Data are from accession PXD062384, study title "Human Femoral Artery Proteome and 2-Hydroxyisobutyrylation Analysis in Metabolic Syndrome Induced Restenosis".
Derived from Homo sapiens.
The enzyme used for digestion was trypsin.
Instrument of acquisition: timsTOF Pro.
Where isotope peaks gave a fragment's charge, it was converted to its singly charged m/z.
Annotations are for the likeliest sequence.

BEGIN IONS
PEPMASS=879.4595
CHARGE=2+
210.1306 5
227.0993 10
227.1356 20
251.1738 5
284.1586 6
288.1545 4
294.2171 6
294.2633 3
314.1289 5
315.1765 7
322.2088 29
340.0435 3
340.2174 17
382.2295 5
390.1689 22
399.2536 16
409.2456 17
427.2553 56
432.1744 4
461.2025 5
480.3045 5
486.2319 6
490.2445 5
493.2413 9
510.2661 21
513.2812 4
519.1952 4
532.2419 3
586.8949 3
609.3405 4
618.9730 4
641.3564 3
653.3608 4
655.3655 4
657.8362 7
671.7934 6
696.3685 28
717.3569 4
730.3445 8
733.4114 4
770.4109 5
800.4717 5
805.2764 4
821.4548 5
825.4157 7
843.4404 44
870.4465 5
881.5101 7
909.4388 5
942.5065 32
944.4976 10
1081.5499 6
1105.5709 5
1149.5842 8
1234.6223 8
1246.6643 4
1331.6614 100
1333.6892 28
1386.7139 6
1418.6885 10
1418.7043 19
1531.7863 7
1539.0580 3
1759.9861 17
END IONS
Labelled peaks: 227.14 is b2, 288.15 is int SLS, 322.21 is b3-H2O, 340.22 is b3, 390.17 is int PEY, 409.25 is b4-H2O, 427.26 is b4, 493.24 is y4-NH3, 510.27 is y4, 609.34 is y5, 653.36 is b6, 696.37 is y6, 825.42 is y7-H2O, 843.44 is y7, 870.45 is precursor-H2O^2, 942.51 is y8, 1105.57 is y9, 1149.58 is b10, 1234.62 is y10, 1331.66 is y11, 1418.69 is y12, 1418.70 is b13-H2O, 1531.79 is y13
Assignment: [Delta:H(2)C(2)]-ISLSPEYVFSVSTFR
Certainty: 0.85
Runners-up: another sequence or form, probability 0.15
Mods: an acetaldehyde adduct on the N-terminus | Calculated mass: 1756.9036 Da | Share of listed intensity explained: 65% | Bond coverage: 10 of 14 | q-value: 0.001 | Protein match: Collagen alpha-3(VI) chain (COL6A3, P12111) | Residues: 1381-1395 | Taxon: Homo sapiens | Residues whose order the peaks leave open: I1-S2, S12-R15